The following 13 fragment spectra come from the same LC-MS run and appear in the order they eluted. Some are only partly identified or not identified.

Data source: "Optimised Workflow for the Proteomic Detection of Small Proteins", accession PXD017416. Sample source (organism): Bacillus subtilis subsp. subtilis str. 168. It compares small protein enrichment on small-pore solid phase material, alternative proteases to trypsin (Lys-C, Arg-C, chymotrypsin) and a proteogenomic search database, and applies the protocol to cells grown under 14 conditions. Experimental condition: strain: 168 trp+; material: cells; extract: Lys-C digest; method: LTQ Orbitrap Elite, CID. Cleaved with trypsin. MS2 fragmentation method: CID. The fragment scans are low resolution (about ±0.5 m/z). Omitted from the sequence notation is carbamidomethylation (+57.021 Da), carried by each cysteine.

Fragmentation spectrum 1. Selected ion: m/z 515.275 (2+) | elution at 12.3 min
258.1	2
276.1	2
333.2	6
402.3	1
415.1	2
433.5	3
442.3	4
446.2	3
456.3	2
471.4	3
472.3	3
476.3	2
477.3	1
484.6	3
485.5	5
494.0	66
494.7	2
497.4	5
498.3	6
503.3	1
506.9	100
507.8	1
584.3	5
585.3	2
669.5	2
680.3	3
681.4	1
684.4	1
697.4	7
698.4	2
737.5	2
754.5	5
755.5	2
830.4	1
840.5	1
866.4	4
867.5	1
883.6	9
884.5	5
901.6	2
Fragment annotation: 883.6 (b7+), 697.4 (b5+), 333.2 (y3+), 584.3 (b4+), 754.5 (b6+), 884.5 (b7+ isotope), 866.4 (b7-NH3+), 442.3 (b7++), 446.2 (y4+), 680.3 (b5-NH3+), 698.4 (b5+ isotope), 755.5 (b6+ isotope), 585.3 (b4+ isotope), 867.5 (b7-NH3+ isotope), 681.4 (b5-NH3+ isotope)
Peptide: [Carbamyl]-RQQQLGEK 0.85; else something else 0.15
Modifications: carbamylation on the N-terminus
Precursor neutral mass: 1028.535 Da

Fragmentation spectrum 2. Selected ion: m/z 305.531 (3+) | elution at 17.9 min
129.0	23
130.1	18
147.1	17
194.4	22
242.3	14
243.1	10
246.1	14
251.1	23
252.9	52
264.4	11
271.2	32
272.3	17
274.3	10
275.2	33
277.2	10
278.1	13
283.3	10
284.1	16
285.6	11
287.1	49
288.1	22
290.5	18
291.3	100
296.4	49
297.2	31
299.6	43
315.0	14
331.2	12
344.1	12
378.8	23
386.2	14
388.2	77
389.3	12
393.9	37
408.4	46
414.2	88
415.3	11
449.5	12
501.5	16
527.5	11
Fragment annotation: 414.2 (b3+), 388.2 (y3+), 252.9 (y6+++), 287.1 (a2+), 299.6 (prec-H2O+++), 275.2 (y2+), 378.8 (y6++), 147.1 (y1+), 386.2 (a3+), 315.0 (b2+), 389.3 (y3+ isotope), 415.3 (b3+ isotope)
Peptide: [Carbamyl]-DRVLIKK 0.85; else something else 0.15
Modifications: carbamylation on the N-terminus
Precursor neutral mass: 913.571 Da

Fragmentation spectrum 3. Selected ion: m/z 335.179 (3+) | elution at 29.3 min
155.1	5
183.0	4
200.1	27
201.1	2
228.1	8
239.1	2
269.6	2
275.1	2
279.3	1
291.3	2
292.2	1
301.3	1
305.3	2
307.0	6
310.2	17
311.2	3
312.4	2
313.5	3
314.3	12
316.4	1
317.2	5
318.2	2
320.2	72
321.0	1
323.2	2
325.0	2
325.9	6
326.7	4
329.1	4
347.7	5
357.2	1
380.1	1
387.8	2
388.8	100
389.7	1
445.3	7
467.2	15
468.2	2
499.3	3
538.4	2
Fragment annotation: none made
Peptide: no reliable match
Precursor neutral mass: 1002.515 Da

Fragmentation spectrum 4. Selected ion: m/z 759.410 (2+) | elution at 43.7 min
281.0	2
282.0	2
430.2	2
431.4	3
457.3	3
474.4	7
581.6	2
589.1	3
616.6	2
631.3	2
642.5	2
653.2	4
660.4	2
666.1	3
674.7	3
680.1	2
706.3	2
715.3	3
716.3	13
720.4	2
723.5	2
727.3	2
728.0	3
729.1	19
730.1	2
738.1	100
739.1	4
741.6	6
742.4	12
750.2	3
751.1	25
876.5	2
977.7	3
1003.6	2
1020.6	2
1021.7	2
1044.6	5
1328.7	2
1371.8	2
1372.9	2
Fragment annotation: 742.4 (y6-NH3+), 474.4 (y3+), 1044.6 (b10+), 457.3 (y3-NH3+), 674.7 (y11++), 1020.6 (y8+), 1372.9 (b12+ isotope), 660.4 (y5+), 1371.8 (b12+)
Peptide: AVVEVTCVADRK[Carbamyl]K 0.70; else AVVEVTCVADRKK[Carbamyl] 0.15; else something else 0.15
Precursor neutral mass: 1516.805 Da

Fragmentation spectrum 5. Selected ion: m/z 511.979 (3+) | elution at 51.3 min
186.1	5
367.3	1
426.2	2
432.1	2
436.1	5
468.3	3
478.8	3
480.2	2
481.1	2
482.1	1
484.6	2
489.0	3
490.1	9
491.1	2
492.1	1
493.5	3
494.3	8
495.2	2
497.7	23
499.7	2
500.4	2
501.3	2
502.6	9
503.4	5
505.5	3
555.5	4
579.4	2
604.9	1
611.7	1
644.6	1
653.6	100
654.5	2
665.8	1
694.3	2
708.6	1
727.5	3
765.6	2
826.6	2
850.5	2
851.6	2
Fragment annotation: 653.6 (y13++), 497.7 (y10-NH3++), 436.1 (y13+++), 186.1 (y2-H2O+), 555.5 (y11++), 727.5 (y7+), 478.8 (y14+++), 826.6 (y8+)
Peptide: [Carbamyl]-GKPVVAIVGRPNVGK 0.80; else GK[Carbamyl]PVVAIVGRPNVGK 0.05; else something else 0.15
Precursor neutral mass: 1532.915 Da

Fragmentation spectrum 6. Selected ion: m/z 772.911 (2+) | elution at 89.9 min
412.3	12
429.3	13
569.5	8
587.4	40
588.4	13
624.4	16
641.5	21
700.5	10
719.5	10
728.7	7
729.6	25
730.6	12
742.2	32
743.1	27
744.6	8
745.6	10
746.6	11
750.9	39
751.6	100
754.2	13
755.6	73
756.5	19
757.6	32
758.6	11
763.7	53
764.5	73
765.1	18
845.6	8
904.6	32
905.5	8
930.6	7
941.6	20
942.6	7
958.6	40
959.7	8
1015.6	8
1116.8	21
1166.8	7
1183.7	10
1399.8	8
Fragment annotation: 763.7 (prec-H2O++), 958.6 (b8+), 587.4 (y7+), 757.6 (y9+), 904.6 (y10+), 1116.8 (y12+), 641.5 (b5+), 941.6 (b8-NH3+), 624.4 (b5-NH3+), 588.4 (y7+ isotope), 429.3 (b3+), 412.3 (b3-NH3+), 758.6 (y9+ isotope), 1183.7 (b11+), 700.5 (y8+), 1015.6 (b9+), 569.5 (y7-H2O+), 959.7 (b8+ isotope), 845.6 (b7+), 905.5 (y10+ isotope), 930.6 (a8+), 942.6 (b8-NH3+ isotope), 1166.8 (b11-NH3+)
Peptide: [Carbamyl]-RNDLVFGIGPAGTGK 0.80; else something else 0.20
Precursor neutral mass: 1543.807 Da

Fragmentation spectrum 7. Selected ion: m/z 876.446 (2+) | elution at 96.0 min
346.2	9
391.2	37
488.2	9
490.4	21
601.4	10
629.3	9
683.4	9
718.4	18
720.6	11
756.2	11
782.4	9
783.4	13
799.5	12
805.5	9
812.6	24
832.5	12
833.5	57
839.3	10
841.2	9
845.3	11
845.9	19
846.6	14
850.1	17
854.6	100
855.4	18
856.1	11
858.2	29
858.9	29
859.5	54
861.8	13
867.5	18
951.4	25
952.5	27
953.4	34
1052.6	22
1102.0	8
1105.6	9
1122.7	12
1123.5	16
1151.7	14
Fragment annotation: 953.4 (y8+), 1052.6 (y9+), 867.5 (prec-H2O++), 1151.7 (y10+ or b10+), 799.5 (b7+), 756.2 (y13++), 601.4 (y5+ or b5+), 839.3 (y7+), 805.5 (y14++), 488.2 (b4+)
Peptide: [Carbamyl]-VVMDLVVNHTSTEHK 0.35; else something else 0.65
Precursor neutral mass: 1750.877 Da

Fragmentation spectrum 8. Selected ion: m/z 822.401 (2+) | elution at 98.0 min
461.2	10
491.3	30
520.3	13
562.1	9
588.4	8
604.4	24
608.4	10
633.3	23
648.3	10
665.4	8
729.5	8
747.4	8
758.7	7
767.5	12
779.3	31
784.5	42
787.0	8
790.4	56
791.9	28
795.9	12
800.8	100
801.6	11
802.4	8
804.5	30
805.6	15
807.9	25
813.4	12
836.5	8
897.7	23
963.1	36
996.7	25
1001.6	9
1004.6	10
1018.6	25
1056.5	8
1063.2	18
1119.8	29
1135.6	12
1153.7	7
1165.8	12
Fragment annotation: 790.4 (y7+), 491.3 (y4+), 1018.6 (y9+), 604.4 (y5+), 1135.6 (b10-H2O+), 813.4 (prec-H2O++), 1165.8 (y10+), 608.4 (b5-H2O+), 461.2 (b4-H2O+), 665.4 (b6-H2O+), 836.5 (b7-H2O+), 1153.7 (b10+)
Peptide: ESDFFGK[Carbamyl]SVLSEQK 0.40; else something else 0.60
Precursor neutral mass: 1642.787 Da

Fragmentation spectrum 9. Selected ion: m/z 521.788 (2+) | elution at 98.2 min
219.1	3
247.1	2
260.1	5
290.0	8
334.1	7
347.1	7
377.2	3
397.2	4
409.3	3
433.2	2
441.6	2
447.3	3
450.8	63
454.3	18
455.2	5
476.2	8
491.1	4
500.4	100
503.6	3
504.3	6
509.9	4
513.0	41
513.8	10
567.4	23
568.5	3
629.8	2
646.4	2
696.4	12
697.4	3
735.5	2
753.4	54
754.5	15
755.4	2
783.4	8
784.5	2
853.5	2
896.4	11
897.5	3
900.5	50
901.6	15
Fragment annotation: 450.8 (y8++), 753.4 (y7+), 900.5 (y8+), 513.0 (prec-H2O++), 567.4 (y5+), 454.3 (y4+), 754.5 (y7+ isotope), 901.6 (y8+ isotope), 696.4 (y6+), 896.4 (b8+), 290.0 (b2+), 476.2 (b4+), 783.4 (b7+), 347.1 (b3+), 260.1 (y2+), 455.2 (y4+ isotope), 397.2 (y3+), 697.4 (y6+ isotope), 897.5 (b8+ isotope), 568.5 (y5+ isotope), 377.2 (y7++), 784.5 (b7+ isotope), 646.4 (b6+)
Peptide: [Carbamyl]-VFGELGHLK 0.80; else something else 0.20
Precursor neutral mass: 1041.561 Da

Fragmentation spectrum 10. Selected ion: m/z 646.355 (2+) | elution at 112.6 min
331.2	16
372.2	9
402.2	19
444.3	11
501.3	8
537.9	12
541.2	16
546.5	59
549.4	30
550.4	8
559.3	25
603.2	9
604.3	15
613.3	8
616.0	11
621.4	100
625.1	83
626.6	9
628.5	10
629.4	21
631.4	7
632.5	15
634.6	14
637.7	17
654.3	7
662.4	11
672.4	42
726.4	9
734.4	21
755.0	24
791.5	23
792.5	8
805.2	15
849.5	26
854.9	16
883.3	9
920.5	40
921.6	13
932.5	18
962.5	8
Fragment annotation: 546.5 (y8++), 920.5 (y7+), 549.4 (y4+), 791.5 (y6+), 402.2 (y3+), 637.7 (prec-H2O++), 921.6 (y7+ isotope), 662.4 (y5+), 372.2 (b3+), 726.4 (b6-NH3+), 792.5 (y6+ isotope), 550.4 (y4+ isotope), 613.3 (b5-NH3+), 501.3 (b4+)
Peptide: SLK[Carbamyl]EELFNLR 0.70; else [Carbamyl]-SLKEELFNLR 0.20
Precursor neutral mass: 1290.695 Da

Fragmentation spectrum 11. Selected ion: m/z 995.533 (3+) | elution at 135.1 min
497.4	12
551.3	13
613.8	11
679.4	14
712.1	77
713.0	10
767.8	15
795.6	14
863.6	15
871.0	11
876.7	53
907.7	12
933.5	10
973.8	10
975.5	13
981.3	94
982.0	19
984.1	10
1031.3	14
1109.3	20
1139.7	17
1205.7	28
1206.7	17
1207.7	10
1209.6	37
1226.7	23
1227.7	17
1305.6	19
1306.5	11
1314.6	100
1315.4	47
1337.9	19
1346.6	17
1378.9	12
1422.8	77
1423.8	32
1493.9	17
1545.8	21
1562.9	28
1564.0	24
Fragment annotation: 1314.6 (y23++), 712.1 (y12++), 1422.8 (y12+), 876.7 (y23+++), 1209.6 (y21++), 1423.8 (y12+ isotope), 1562.9 (b14+), 1564.0 (b14+ isotope), 1226.7 (y10+), 1545.8 (b14-NH3+), 1109.3 (y19++), 1139.7 (y9+), 1346.6 (b24++), 1227.7 (y10+ isotope), 863.6 (y7+), 679.4 (y5+), 1031.3 (y18++), 551.3 (y4+), 975.5 (y8-NH3+), 1378.9 (y24++), 613.8 (y10++), 973.8 (y17-H2O++)
Peptide: [Carbamyl]-GQEPITVRPGELLEPVSFEAIKQEFK 0.80; else something else 0.20
Precursor neutral mass: 2983.577 Da

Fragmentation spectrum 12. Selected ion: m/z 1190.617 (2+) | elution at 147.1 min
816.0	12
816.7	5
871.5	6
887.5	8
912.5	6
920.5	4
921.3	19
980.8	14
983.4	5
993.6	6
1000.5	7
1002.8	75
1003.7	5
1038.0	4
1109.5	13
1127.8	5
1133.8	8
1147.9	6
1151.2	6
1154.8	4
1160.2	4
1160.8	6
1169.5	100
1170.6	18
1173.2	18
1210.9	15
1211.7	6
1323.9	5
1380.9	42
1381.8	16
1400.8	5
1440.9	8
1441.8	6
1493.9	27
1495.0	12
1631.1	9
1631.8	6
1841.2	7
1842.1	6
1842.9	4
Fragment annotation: 1002.8 (y19++), 1380.9 (y14+), 1493.9 (y15+), 921.3 (y18++), 1381.8 (y14+ isotope), 1210.9 (y12+), 980.8 (y10+), 1109.5 (y11+), 816.0 (y16++), 1495.0 (y15+ isotope), 1631.1 (y16+), 887.5 (b7+), 1133.8 (y21++), 1841.2 (y18+), 1000.5 (b8+), 993.6 (y19-H2O++), 1211.7 (y12+ isotope), 1842.1 (y18+ isotope), 1323.9 (y13+), 1400.8 (b12+)
Peptide: [Carbamyl]-AFDYPLHLGITESGTLFAGTVK 0.35; else something else 0.65
Precursor neutral mass: 2379.219 Da

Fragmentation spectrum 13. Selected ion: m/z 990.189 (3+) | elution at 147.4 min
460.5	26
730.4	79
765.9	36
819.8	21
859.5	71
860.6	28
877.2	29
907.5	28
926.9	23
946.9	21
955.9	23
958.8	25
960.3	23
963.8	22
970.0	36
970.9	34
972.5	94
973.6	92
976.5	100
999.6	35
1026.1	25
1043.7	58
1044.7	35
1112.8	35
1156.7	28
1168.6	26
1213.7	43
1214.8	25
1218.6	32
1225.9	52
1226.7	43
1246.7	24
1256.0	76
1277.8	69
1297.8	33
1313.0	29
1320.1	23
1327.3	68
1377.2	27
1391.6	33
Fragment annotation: none made
Peptide: none found
Precursor neutral mass: 2967.545 Da